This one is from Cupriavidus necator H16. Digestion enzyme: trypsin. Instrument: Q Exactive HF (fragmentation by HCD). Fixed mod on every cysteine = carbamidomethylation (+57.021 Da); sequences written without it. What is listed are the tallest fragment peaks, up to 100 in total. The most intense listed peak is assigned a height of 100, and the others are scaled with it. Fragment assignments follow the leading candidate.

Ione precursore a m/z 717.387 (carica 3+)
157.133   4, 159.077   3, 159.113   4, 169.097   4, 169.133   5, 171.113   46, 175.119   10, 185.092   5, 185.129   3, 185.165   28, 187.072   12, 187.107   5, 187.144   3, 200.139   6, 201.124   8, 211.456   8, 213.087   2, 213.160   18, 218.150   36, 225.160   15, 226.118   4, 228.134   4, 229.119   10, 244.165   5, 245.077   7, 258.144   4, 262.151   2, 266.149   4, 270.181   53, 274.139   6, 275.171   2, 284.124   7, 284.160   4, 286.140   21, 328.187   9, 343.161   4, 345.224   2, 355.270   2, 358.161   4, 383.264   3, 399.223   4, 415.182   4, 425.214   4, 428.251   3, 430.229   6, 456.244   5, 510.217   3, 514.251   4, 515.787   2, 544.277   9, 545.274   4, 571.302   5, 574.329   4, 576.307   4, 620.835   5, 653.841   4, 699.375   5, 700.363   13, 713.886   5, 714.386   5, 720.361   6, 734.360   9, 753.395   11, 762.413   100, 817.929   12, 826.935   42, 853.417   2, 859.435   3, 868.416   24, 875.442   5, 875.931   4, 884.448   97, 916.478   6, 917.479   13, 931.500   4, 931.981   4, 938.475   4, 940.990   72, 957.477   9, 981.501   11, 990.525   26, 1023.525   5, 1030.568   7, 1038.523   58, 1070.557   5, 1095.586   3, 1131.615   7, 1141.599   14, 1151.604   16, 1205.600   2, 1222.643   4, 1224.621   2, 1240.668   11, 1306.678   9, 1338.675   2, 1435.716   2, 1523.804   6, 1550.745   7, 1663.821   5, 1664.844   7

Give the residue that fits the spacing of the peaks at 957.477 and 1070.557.
Taking the difference yields 113.080, in agreement with leucine or isoleucine (L/I), residue mass 113.084.

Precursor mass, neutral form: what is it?
2149.139 Da [(m/z − 1.00728) × 3].

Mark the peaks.
157.133 internal AI-CO, 159.077 internal EG-CO, 159.113 internal SV-CO, 169.097 internal SV-H2O, 171.113 b2, 185.092 internal PS, 185.129 internal AI, 185.165 internal IV-CO, 187.072 internal EG, 187.107 internal SV, 200.139 y2-H2O, 201.124 y2-NH3, 213.087 internal PN[Deamidated], 213.160 internal IV, 218.150 y2, 229.119 internal LD, 245.077 internal DE, 266.149 internal PSV-H2O, 270.181 b3, 284.124 internal PN[Deamidated]A, 284.160 internal PSV, 328.187 internal VLD, 355.270 a4, 358.161 internal LDE, 383.264 b4, 430.229 y4, 544.277 y6, 571.302 y11²⁺, 620.835 y12²⁺, 713.886 y14²⁺, 714.386 y14²⁺ 13C, 762.413 y15²⁺, 817.929 y16-H2O²⁺, 826.935 y16²⁺, 875.442 y17-H2O²⁺, 875.931 y17-NH3²⁺, 884.448 y17²⁺, 931.981 y18-H2O²⁺, 940.990 y18²⁺, 957.477 y9, 990.525 y19²⁺, 1070.557 y10, 1141.599 y11, 1240.668 y12

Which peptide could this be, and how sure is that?
GIVLDEPSVVAIRQEGGPN[Deamidated]AK
Confidence: secure

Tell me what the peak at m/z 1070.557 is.
Peak m/z 1070.557 -> y10: the last 10 residues (IRQEGGPNAK), charge 1+.

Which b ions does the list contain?
b2, b3 and b4.

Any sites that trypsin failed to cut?
n = 1; after R13.

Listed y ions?
y2, y4, y6, y9, y10, y11, y12, y14, y15, y16, y17, y18 and y19.